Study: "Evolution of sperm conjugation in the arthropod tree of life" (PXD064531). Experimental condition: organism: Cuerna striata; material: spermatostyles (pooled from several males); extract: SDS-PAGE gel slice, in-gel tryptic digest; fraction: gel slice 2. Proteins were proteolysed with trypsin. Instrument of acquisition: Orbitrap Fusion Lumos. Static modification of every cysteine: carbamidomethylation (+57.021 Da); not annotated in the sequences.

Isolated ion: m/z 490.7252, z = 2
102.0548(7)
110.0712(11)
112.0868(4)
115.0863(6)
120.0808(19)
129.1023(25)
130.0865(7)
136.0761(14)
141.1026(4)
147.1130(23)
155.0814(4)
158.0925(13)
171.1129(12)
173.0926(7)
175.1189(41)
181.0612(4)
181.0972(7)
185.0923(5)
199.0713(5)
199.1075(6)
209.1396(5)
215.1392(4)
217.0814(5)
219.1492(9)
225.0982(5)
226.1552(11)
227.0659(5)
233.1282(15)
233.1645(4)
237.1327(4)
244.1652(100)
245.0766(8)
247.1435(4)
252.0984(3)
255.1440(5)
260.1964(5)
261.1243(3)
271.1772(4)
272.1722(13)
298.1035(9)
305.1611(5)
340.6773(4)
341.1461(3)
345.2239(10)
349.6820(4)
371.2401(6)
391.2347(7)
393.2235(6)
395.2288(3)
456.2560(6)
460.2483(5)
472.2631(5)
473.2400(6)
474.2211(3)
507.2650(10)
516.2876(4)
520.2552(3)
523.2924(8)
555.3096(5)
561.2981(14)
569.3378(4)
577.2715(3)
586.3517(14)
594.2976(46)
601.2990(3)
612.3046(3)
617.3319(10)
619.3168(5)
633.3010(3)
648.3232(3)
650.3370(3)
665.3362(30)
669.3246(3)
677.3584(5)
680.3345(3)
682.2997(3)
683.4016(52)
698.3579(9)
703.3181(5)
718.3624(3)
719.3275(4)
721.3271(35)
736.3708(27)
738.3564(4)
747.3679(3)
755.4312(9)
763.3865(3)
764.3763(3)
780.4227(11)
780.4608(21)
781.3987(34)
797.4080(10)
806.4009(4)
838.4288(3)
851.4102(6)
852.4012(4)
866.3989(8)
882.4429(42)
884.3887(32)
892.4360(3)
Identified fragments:
mz,ion
175.1189,y1
393.2235,y3
507.2650,y4
594.2976,y5
665.3362,y6
736.3708,y7
245.0766,b2
158.0925,y1-NH3
577.2715,y5-NH3
718.3624,y7-H2O
227.0659,b2-H2O
298.1035,b3-H2O
102.0548,a1
217.0814,a2
112.0868,imm(R-NH3)
120.0808,imm(F)
Hits: {"EDAASNFAR": "almost certain"}
PTMs: none | Elemental formula: C40H61N13O16 | Precursor mass error: -0.1 ppm | Explained intensity: 23% | Backbone bonds with an ion: 6 of 8 | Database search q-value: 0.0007 | Source protein: Tubulin alpha chain (g.28704, A0A1B6G5S4) | Position in protein: 99-107 | Precursor neutral mass: 979.436 Da | Order not shown by the fragments: E1-D2, F7-A8